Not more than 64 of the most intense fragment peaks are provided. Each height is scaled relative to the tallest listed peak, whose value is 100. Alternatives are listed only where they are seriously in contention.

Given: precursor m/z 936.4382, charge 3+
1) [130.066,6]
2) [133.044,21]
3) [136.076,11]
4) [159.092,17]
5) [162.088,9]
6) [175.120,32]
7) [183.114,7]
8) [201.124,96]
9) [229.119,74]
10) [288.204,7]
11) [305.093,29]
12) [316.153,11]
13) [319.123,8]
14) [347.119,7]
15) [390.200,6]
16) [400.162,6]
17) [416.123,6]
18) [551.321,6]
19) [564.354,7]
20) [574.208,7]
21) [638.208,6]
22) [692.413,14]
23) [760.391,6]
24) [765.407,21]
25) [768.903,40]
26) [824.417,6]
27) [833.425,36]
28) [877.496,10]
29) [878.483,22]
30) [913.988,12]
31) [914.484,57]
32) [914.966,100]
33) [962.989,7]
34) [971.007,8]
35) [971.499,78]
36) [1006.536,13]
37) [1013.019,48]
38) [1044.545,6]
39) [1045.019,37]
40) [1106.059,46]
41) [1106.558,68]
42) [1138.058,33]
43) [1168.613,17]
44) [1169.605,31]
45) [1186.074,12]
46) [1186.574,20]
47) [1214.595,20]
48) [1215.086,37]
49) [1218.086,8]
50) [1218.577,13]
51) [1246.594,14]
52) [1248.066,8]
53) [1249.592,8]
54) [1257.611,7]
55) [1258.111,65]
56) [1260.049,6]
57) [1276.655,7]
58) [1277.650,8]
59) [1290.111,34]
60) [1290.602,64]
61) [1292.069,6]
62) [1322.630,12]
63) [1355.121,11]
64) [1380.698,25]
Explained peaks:
175.120 y1 +R
288.204 y2 +L
564.354 y4 +YL
692.413 y5 +Q
878.483 y7 +GQ(deam)
1006.536 y8 +Q
1169.605 y9 +Y
1380.698 y11 +PN
768.903 y12++ +R
833.425 y13++ +E
914.966 y14++ +Y
971.499 y15++ +L
1045.019 y16++ +M(ox)
1138.058 y17++ +W
1218.086 y18++ +C(cam)
1246.594 y19++ +G
1290.111 y20++ +S
229.119 b2 +VE
316.153 b3 +S
760.391 y12-NH3++
824.417 y13-H2O++
962.989 y15-NH3++
1013.019 y16-CH4SO++
1106.059 y17-CH4SO++
1186.074 y18-CH4SO++
201.124 a2
305.093 int. SGC(cam)
319.123 int. C(cam)W-CO
347.119 int. C(cam)W
133.044 immonium C(cam)
136.076 immonium Y
159.092 immonium W
1106.558 y17-CH4SO++ isotope
1186.574 y18-CH4SO++ isotope
1218.577 y18++ isotope
1290.602 y20++ isotope
Ranked matches:
* VESGC(cam)WM(ox)LYERPNYQGQ(deam)QYLLR: medium, 70%
* VESGC(cam)WM(ox)LYERPNYQ(deam)GQQYLLR: very low, 25%
Positional isomers that this scan does not fully resolve.
Protein: Gamma-crystallin C (CRYGC, P07315)
Observed mass: 2806.293 Da

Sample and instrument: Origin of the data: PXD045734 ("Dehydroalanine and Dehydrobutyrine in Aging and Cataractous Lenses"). Taxonomy: Homo sapiens. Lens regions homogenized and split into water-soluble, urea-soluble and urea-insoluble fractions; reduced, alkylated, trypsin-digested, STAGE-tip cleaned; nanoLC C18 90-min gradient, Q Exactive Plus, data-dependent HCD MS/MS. Recorded for this sample: material: lens fiber cells; extract: urea-insoluble fraction. Proteolytic enzyme: trypsin. Fragmentation was carried out by HCD.